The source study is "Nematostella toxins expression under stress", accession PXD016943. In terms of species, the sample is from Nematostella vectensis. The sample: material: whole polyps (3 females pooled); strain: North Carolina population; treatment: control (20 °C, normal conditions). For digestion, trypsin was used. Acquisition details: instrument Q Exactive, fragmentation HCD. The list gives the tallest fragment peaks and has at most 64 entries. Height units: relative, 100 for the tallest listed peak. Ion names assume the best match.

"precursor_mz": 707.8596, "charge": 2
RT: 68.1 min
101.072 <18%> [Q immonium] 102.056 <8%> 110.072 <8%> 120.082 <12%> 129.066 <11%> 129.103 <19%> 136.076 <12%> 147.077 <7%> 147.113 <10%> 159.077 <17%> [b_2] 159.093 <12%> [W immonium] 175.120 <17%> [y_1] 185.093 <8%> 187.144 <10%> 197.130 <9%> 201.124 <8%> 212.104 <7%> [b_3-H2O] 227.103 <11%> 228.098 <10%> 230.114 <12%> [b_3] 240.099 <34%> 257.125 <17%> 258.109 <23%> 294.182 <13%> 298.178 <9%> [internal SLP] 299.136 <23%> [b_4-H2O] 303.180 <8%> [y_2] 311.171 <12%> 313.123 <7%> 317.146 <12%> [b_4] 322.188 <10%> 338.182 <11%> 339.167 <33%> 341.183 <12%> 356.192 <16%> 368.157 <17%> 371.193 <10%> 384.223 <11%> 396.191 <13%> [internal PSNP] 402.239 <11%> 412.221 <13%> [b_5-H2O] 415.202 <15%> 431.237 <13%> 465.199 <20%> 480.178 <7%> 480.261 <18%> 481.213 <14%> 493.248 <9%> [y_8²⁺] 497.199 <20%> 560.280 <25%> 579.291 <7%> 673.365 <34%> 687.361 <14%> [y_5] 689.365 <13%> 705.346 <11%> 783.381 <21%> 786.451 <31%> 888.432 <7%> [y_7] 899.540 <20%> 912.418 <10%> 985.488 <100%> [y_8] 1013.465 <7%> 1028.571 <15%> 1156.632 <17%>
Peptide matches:
1. TGASLPSNPTWQR (0.99)
PTMs: none
Chemical formula: C61H95N19O20
Calculated monoisotopic mass: 1413.7001 Da
Precursor mass error: +3.2 ppm
Share of listed intensity explained: 29%
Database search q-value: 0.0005
Protein: Uncharacterized protein (NEMVEDRAFT_v1g198667, A7RL30)
Protein positions: 1660-1672
Organism: Nematostella vectensis
Measured neutral mass: 1413.705 Da
Probable co-eluting peptide: EQQELLLEQQR [z=2] - b_2 258.11, y_3 431.24, y_4 560.28, y_5 673.37, y_6 786.45, y_7 899.54, y_8 1028.57, y_9 1156.63